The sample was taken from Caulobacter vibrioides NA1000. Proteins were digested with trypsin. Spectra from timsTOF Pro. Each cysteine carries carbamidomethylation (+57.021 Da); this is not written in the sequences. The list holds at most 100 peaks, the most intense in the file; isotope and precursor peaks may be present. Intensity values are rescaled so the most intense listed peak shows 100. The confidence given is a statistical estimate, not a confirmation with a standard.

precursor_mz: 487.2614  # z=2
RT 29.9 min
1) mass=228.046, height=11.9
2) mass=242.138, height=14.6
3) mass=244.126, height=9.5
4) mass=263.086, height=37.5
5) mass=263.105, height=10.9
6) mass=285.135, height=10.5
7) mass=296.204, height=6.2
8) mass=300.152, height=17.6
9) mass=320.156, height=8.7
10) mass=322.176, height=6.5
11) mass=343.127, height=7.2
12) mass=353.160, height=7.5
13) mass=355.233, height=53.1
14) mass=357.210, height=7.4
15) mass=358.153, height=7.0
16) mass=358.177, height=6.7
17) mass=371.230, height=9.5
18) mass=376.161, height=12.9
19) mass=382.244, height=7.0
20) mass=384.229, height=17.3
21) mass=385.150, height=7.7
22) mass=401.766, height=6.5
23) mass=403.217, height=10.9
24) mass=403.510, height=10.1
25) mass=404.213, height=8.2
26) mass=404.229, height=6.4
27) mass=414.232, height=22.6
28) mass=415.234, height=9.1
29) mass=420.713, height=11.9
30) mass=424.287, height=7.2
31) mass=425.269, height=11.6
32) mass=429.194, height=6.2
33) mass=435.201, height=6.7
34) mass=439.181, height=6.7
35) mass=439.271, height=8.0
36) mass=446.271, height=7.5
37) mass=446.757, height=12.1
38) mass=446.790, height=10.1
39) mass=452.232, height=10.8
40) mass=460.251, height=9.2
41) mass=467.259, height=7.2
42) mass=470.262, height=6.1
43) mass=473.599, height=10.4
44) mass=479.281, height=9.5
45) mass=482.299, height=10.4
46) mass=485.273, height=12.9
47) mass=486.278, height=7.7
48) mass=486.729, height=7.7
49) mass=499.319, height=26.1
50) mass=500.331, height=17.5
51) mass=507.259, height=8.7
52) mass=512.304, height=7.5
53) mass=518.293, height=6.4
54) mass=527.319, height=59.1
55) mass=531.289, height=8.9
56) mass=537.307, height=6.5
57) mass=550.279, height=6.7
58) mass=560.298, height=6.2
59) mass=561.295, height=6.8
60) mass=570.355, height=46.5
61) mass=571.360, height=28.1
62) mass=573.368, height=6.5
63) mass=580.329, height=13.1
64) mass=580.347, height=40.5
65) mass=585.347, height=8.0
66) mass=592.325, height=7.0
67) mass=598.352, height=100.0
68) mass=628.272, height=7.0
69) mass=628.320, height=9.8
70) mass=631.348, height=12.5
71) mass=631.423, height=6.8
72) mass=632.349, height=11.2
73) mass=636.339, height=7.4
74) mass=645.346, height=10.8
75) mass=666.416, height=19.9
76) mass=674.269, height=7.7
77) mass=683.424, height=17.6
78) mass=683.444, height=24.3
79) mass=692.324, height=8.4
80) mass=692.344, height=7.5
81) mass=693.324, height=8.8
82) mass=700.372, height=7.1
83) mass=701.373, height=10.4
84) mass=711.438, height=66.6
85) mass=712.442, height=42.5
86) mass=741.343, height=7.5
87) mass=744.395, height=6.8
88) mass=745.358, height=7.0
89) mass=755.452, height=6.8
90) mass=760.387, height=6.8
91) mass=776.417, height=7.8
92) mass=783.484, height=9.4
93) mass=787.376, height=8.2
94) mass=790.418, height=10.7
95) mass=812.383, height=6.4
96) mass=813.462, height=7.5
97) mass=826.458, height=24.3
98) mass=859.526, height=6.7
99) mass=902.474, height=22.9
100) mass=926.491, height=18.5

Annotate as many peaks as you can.
b2 (244.126), y2 (263.086), internal ALD (300.152), internal LGIA (355.233), b3 (357.210), y3-H2O (358.153), b4 (414.232), b4 M+1 (415.234), y4-H2O (429.194), a5 (499.319), b5 (527.319), y5 (560.298), a6 (570.355), a6 M+1 (571.360), b6-H2O (580.347), b6 (598.352), a7 (683.444), b7 (711.438), b7 M+1 (712.442), b8 (826.458)

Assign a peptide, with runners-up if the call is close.
KDLGIALDE (confidence 0.99)

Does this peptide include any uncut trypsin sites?
n = 1; after K1.

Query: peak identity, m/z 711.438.
m/z 711.438 is due to b7, that is, the first 7 residues (KDLGIAL), charge 1+.